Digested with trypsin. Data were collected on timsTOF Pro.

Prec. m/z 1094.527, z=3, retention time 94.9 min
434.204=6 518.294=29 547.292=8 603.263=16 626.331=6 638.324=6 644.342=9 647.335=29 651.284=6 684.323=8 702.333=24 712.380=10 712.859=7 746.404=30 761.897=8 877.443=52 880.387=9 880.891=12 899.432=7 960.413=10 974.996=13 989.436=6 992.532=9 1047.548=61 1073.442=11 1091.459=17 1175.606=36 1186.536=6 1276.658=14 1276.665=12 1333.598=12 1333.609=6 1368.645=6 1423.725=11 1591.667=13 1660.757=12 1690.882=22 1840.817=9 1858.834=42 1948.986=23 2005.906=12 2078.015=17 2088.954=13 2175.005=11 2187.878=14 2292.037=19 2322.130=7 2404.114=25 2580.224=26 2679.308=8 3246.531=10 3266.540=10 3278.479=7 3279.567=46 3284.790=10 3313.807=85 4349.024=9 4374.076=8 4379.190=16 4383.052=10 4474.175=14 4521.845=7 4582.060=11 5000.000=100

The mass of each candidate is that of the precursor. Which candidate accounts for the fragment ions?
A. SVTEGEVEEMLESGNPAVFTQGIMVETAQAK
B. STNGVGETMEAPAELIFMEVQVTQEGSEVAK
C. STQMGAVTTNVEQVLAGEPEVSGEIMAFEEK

Best fit: A
Series b and y, matched ions: 25 for A, 2 for B and 1 for C.

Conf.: 0.99
Fragment ions: 1047.548: y10, 877.443: y8, 1858.834: b18, 1175.606: y11, 746.404: y7, 647.335: y6, 518.294: y5, 2580.224: y24, 702.333: b7, 1948.986: y19, 1690.882: y16, 2292.037: b22, 1091.459: b10, 2078.015: y20, 603.263: b6, 1276.658: y12, 2088.954: b20-H2O, 1591.667: b15, 974.996: y19++, 1333.598: b12, 2005.906: b19, 1423.725: y13, 1073.442: b10-H2O, 960.413: b9, 644.342: int. PAVFTQ, 1840.817: b18-H2O, 2679.308: y25, 684.323: b7-H2O, 761.897: y14++, 2322.130: y22, 1186.536: b11-H2O, 434.204: int. FTQG